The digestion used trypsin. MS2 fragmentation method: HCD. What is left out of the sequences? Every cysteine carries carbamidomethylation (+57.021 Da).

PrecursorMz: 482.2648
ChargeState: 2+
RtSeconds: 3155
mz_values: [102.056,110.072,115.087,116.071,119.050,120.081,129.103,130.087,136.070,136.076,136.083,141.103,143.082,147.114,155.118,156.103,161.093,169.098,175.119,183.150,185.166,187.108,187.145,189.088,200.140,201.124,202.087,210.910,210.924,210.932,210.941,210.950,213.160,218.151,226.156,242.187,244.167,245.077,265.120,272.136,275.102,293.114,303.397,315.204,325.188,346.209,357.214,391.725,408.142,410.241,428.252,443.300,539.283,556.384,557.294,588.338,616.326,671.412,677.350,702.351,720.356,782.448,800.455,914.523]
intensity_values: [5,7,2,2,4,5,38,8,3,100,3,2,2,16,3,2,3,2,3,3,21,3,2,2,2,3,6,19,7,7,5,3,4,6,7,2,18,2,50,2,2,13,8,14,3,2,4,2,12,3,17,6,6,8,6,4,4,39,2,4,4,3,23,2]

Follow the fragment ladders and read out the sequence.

From precursor m/z 482.2648 and charge 2+, the neutral mass comes to 962.515 Da.

The y ions, taken from the C-terminus, build up from water plus a proton (19.018):
y1 147.114: +128.096 = K
y2 244.167: +97.053 = P
y3 315.204: +71.037 = A
y4 443.300: +128.096 = K
y5 556.384: +113.084 = L/I
y6 671.412: +115.028 = D
y7 800.455: +129.043 = E
Last y ion to whole peptide (MH+): 163.07 = Y

b series from the N-terminal end, starting value H+ (1.007):
b2 293.114: +292.107 = a gap that may be E + Y (this step gives no order)
b3 408.142: +115.028 = D
b? 720.356: +312.214 = tentatively R + R
From the last b ion up to MH+ less water: 225.16 = a gap that may be K + P (this step gives no order)

The matched peptide is YEDLKAPK, calculated mass 962.507 Da. The mass differences alone cannot distinguish L from I.

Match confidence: 99%
Assignments: 136.076 [imm. Y], 265.120 [a2], 671.412 [y6], 129.103 [y1-H2O], 800.455 [y7], 244.167 [y2], 428.252 [internal-DLKA], 147.114 [y1], 315.204 [y3], 293.114 [b2], 408.142 [b3], 130.087 [y1-NH3], 556.384 [y5], 226.156 [y2-H2O], 443.300 [y4], 102.056 [imm. E], 357.214 [internal-DLK], 720.356 [b6], 702.351 [b6-H2O], 782.448 [y7-H2O], 169.098 [internal-AP], 391.725 [y7-H2O(2+)], 141.103 [internal-AP-CO], 200.140 [internal-KA], 242.187 [internal-LK], 245.077 [internal-ED], 275.102 [b2-H2O]